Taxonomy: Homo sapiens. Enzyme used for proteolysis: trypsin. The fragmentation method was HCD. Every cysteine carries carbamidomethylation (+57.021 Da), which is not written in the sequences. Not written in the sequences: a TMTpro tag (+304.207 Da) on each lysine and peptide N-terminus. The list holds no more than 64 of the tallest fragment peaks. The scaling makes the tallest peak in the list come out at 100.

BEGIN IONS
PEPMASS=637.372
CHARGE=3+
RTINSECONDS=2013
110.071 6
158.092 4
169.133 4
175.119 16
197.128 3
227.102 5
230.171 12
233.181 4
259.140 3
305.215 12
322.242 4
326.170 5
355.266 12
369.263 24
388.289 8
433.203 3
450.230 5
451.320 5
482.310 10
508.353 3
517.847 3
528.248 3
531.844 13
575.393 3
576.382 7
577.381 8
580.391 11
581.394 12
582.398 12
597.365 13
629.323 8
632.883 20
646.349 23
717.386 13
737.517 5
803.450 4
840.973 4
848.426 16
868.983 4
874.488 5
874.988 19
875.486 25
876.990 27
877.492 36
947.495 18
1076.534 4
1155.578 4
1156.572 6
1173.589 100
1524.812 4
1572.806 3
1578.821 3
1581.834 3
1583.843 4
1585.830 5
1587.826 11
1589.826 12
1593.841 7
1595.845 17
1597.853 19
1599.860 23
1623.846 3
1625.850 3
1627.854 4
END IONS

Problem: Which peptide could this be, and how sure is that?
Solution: KPEVMAPVSSTR
Confidence: 99%
Other candidates: none in contention

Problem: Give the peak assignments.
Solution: 158.092 y1-NH3 | 169.133 internal PV-CO | 175.119 y1 | 197.128 internal PV | 227.102 internal PE | 259.140 y2-NH3 | 305.215 whole tag | 326.170 internal PEV | 369.263 b1(2+) | 433.203 y4-NH3 | 450.230 y4 | 482.310 b3(2+) | 528.248 internal PEVMA | 531.844 b4(2+) | 597.365 b5(2+) | 629.323 y6-NH3 | 632.883 b6(2+) | 646.349 y6 | 717.386 y7 | 737.517 b1 | 848.426 y8 | 947.495 y9 | 1076.534 y10 | 1155.578 y11-H2O | 1156.572 y11-NH3 | 1173.589 y11